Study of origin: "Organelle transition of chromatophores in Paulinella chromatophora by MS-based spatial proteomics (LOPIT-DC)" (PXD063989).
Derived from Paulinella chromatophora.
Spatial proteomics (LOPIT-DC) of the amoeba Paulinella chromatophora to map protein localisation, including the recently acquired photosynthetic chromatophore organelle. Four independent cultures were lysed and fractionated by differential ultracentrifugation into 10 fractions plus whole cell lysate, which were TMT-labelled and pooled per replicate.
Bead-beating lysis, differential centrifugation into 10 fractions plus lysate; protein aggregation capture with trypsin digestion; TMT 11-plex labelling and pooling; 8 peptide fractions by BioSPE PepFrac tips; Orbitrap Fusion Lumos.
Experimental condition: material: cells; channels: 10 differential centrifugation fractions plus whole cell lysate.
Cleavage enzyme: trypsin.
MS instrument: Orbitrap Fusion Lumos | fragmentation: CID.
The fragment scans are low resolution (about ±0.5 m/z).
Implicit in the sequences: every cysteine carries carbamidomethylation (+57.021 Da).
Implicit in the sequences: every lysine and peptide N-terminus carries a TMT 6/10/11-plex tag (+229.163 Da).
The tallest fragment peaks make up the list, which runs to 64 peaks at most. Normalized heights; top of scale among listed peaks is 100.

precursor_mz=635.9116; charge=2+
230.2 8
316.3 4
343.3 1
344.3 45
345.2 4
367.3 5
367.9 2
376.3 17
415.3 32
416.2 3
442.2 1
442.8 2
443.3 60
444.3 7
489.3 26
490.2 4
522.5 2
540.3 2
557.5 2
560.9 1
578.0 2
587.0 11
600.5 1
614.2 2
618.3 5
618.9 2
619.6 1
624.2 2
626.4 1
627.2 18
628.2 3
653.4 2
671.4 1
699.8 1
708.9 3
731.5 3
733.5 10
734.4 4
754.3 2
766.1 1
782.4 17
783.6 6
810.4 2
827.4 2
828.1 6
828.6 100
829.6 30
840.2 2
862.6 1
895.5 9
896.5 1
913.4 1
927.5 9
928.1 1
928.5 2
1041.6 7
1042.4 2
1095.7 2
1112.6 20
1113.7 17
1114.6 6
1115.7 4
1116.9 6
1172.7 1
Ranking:
- NVPLEIK, probability 0.99
Mods: only the fixed ones | Chemical formula: C53[13C]8H105N11[15N]2O15 | Calculated monoisotopic mass: 1269.8062 Da | Precursor error: +1.9 ppm | Cleavages seen: 6 of 6 | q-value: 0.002 | From protein: peptidylprolyl isomerase (PCC_0420, B1X4J1) | Location: 281-287 | Order taken from the database: none
Peaks accounted for: 316.3 = a1; 344.3 = b1; 376.3 = y1; 415.3 = a2; 443.3 = b2; 444.3 = b2 iso1; 489.3 = y2; 490.2 = y2 iso1; 618.3 = y3; 627.2 = prec-H2O++; 653.4 = b4; 731.5 = y4; 782.4 = b5; 783.6 = b5 iso1; 810.4 = y5-H2O; 828.6 = y5; 829.6 = y5 iso1; 895.5 = b6; 896.5 = b6 iso1; 927.5 = y6